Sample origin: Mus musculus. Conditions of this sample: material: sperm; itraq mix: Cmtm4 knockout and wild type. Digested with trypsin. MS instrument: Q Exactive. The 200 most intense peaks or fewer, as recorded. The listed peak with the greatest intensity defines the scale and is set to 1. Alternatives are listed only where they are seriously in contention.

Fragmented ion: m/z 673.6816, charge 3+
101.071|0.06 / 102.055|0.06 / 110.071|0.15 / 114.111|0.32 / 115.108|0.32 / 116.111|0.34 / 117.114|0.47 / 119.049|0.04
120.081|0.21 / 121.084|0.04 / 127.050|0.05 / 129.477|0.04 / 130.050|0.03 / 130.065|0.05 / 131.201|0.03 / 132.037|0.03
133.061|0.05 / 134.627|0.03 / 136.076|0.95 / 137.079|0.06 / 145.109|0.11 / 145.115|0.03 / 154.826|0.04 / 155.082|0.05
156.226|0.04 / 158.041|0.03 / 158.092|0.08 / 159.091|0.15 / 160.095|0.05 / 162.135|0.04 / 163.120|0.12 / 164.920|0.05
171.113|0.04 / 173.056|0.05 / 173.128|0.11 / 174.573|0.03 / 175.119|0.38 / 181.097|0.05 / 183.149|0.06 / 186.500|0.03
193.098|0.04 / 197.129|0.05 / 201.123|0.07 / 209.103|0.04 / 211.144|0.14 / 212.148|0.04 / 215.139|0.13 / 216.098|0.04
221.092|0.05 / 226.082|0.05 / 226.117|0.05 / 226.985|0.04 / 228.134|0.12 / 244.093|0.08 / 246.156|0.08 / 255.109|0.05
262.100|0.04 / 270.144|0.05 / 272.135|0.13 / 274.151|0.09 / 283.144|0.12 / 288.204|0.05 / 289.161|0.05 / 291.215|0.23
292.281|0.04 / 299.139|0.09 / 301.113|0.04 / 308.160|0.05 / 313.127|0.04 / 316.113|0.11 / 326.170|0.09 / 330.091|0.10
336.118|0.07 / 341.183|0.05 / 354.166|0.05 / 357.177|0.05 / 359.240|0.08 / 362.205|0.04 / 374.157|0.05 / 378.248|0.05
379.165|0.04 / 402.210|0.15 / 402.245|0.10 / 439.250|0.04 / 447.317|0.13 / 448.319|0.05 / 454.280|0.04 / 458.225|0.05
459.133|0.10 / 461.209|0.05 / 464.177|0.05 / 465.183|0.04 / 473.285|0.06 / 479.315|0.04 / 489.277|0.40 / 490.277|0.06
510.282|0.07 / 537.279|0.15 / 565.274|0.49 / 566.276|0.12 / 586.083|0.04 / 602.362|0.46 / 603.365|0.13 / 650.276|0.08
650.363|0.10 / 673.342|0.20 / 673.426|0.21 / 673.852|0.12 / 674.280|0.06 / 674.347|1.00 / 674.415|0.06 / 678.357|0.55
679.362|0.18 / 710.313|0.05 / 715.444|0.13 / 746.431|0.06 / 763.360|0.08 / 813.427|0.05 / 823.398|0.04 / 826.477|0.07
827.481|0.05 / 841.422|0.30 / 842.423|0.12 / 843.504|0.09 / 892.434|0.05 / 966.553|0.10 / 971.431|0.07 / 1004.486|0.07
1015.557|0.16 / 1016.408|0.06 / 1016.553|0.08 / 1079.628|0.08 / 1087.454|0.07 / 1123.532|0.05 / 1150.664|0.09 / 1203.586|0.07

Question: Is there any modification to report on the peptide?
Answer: Modified: yes (an iTRAQ 4-plex tag on the N-terminus).

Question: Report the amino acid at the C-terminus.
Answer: Arginine (R).

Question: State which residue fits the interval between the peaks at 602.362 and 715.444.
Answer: A residue mass of 113.084, that of leucine or isoleucine (L/I), matches the observed gap of 113.082.

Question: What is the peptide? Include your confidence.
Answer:
1. [+144.1021]-EQYLYYGDQLLSLNR - high, 99%

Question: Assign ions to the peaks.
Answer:
- 101.07: imm(Q)
- 102.06: imm(E)
- 114.11: reporter
- 115.11: reporter
- 116.11: reporter
- 117.11: reporter
- 136.08: imm(Y)
- 137.08: imm(Y)+i
- 145.11: cleaved tag
- 158.09: y_1-NH3
- 173.06: internal-GD
- 173.13: internal-LS-CO
- 175.12: y_1
- 193.10: internal-YG-CO
- 201.12: internal-LS
- 216.10: internal-DQ-CO
- 221.09: internal-YG
- 228.13: internal-LN
- 244.09: internal-DQ
- 246.16: a_1
- 272.14: y_2-NH3
- 274.15: b_1
- 289.16: y_2
- 301.11: internal-GDQ
- 336.12: internal-YGD
- 357.18: internal-DQL
- 402.21: b_2
- 402.25: y_3
- 464.18: internal-YGDQ
- 489.28: y_4
- 490.28: y_4+i
- 537.28: a_3
- 565.27: b_3
- 566.28: b_3+i
- 602.36: y_5
- 603.37: y_5+i
- 650.36: a_4
- 678.36: b_4
- 679.36: b_4+i
- 715.44: y_6
- 813.43: a_5
- 826.48: y_7-NH3
- 827.48: y_7-NH3+i
- 841.42: b_5
- 842.42: b_5+i
- 843.50: y_7
- 1004.49: b_6
- 1015.56: y_9
- 1016.55: y_9+i

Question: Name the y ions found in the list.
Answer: y1, y2, y3, y4, y5, y6, y7 and y9.

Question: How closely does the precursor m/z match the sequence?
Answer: The theoretical value, m/z 673.6816, yields a relative error of -0.1 ppm.

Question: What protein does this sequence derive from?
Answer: Tryptase beta-2 (Tpsb2, P21845), residues 93 to 107.

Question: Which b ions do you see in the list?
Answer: b1, b2, b3, b4, b5 and b6.